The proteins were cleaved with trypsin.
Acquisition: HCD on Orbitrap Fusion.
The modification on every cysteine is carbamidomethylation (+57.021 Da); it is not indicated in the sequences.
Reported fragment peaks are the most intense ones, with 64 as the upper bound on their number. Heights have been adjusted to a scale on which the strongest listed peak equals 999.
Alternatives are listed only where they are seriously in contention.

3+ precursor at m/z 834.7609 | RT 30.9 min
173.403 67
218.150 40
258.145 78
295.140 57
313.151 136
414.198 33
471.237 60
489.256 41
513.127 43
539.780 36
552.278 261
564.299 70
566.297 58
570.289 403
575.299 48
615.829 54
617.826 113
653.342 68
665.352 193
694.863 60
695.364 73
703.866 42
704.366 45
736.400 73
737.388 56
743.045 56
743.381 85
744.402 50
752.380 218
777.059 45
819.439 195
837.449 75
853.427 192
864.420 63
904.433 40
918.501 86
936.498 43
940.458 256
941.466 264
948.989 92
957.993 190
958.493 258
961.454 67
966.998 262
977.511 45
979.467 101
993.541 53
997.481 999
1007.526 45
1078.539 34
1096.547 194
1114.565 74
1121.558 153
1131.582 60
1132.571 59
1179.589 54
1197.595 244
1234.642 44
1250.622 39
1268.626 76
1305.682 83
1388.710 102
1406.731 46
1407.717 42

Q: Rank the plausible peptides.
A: GVTPSQPPTAANLATVGSTSTSTGTAK (firm)

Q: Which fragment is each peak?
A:
| m/z | ion |
|---|---|
| 218.150 | y2 |
| 564.299 | y6 |
| 665.352 | y7 |
| 752.380 | y8 |
| 853.427 | y9 |
| 940.458 | y10 |
| 997.481 | y11 |
| 1096.547 | y12 |
| 1197.595 | y13 |
| 1268.626 | y14 |
| 966.998 | y21 2+ |
| 258.145 | b3 |
| 570.289 | b6 |
| 1007.526 | b11 |
| 1121.558 | b12 |
| 1234.642 | b13 |
| 1305.682 | b14 |
| 1406.731 | b15 |
| 979.467 | y11-H2O |
| 1078.539 | y12-H2O |
| 1179.589 | y13-H2O |
| 1250.622 | y14-H2O |
| 957.993 | y21-H2O 2+ |
| 958.493 | y21-NH3 2+ |
| 1114.565 | y24-NH3 2+ |
| 552.278 | b6-H2O |
| 1388.710 | b15-H2O |
| 295.140 | PSQ-H2O internal |
| 313.151 | PSQ internal |
| 414.198 | TPSQ internal |
| 941.466 | y10 isotope |

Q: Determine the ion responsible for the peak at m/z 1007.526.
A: That peak, m/z 1007.526, is b11: the first 11 residues (GVTPSQPPTAA), charge 1+.

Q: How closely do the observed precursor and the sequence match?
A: The mass error is 0.0 ppm, as the calculated m/z is 834.7609.